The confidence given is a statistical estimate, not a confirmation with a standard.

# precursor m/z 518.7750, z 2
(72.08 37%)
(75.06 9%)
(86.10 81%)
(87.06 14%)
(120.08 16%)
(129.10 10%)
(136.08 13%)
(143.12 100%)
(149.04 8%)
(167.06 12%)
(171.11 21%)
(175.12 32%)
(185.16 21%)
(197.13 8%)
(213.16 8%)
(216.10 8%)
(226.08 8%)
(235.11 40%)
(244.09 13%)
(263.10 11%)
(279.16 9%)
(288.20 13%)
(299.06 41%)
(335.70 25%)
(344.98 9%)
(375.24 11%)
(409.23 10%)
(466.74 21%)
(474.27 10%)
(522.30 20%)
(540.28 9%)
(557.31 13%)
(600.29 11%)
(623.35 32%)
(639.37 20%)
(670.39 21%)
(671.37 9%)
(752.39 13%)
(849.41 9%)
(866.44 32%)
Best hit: GINETFTVR [very strong, 99%]
Bond coverage: 6 of 8
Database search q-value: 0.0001
Neutral mass: 1035.535 Da
Peak annotations:
(72.08 37%) imm(V)
(75.06 9%) none
(86.10 81%) imm(L/I)
(87.06 14%) imm(N)
(120.08 16%) imm(F)
(129.10 10%) none
(136.08 13%) none
(143.12 100%) a2
(149.04 8%) none
(167.06 12%) none
(171.11 21%) b2
(175.12 32%) y1
(185.16 21%) none
(197.13 8%) none
(213.16 8%) none
(216.10 8%) int(NE-CO)
(226.08 8%) int(NE-H2O)
(235.11 40%) none
(244.09 13%) int(NE)
(263.10 11%) none
(279.16 9%) none
(288.20 13%) none
(299.06 41%) none
(335.70 25%) none
(344.98 9%) none
(375.24 11%) y3
(409.23 10%) none
(466.74 21%) none
(474.27 10%) none
(522.30 20%) y4
(540.28 9%) none
(557.31 13%) none
(600.29 11%) none
(623.35 32%) y5
(639.37 20%) none
(670.39 21%) none
(671.37 9%) none
(752.39 13%) y6
(849.41 9%) y7-NH3
(866.44 32%) y7

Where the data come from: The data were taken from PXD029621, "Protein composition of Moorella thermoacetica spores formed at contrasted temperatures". The biological material was derived from Moorella thermoacetica ATCC 39073. Experimental condition: strain: ATCC 39073; material: spores; treatment: sporulation at 55 °C; medium: meat liver agar; extract: total spore protein extract. The protease here was trypsin. Data were collected with HCD fragmentation on Exactive Plus.